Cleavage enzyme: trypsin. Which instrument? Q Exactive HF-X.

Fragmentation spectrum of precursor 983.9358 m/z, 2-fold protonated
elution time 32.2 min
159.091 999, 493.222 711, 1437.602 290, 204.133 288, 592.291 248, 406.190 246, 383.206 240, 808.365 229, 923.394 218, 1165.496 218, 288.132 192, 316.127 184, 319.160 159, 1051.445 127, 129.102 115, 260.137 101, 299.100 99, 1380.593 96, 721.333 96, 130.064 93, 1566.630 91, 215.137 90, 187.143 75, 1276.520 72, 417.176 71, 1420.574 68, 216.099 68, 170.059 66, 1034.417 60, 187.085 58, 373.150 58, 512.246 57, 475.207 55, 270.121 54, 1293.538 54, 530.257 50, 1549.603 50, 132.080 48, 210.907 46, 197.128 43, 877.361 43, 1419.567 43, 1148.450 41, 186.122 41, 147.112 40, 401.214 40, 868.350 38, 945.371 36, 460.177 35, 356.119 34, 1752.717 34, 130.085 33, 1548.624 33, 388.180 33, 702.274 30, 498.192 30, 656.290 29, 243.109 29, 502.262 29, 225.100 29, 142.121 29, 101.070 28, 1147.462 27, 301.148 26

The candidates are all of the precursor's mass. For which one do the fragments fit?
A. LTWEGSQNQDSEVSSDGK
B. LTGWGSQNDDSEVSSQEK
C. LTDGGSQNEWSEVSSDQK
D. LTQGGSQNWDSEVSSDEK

LTWEGSQNQDSEVSSDGK, option A. b and y ions matched: 19 for A, 3 for B, 3 for C and 3 for D.

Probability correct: 0.99
Peak identities: 101.070 -> Q immonium; 129.102 -> y1-18; 130.085 -> y1-17; 147.112 -> y1; 159.091 -> W immonium; 186.122 -> y2-18; 187.143 -> a2; 197.128 -> b2-18; 204.133 -> y2; 215.137 -> b2; 216.099 -> internal-SQ; 243.109 -> internal-QN; 260.137 -> internal-TW-28; 270.121 -> internal-TW-18; 288.132 -> internal-TW; 301.148 -> y3-18; 316.127 -> internal-WE; 319.160 -> y3; 373.150 -> internal-WEG; 383.206 -> b3-18; 388.180 -> y4-18; 401.214 -> b3; 406.190 -> y4; 417.176 -> internal-TWE; 460.177 -> internal-WEGS; 475.207 -> y5-18; 493.222 -> y5; 502.262 -> a4; 512.246 -> b4-18; 530.257 -> b4; 592.291 -> y6; 721.333 -> y7; 808.365 -> y8; 868.350 -> y16-17^2+; 923.394 -> y9; 1034.417 -> y10-17; 1051.445 -> y10; 1165.496 -> y11; 1276.520 -> y12-17; 1293.538 -> y12; 1380.593 -> y13; 1420.574 -> y14-17; 1437.602 -> y14; 1548.624 -> y15-18; 1549.603 -> y15-17; 1566.630 -> y15; 1752.717 -> y16